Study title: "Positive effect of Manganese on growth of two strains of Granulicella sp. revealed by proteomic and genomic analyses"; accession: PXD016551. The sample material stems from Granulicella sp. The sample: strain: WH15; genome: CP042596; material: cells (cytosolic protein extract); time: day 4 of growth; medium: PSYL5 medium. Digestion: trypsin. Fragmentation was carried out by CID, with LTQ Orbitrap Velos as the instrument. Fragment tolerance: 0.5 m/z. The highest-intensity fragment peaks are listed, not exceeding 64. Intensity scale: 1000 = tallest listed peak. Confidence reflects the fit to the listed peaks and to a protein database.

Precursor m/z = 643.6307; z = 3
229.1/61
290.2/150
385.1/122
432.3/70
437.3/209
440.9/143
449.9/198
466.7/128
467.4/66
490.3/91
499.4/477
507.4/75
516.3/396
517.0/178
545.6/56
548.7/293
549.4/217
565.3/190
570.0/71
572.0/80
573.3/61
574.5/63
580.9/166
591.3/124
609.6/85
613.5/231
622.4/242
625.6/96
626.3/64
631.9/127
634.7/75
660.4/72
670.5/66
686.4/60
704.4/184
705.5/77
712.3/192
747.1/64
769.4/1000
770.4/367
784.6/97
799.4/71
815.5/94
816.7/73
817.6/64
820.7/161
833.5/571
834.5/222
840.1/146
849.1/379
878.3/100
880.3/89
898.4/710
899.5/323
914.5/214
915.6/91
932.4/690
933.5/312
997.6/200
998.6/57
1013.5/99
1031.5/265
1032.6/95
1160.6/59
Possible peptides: unidentified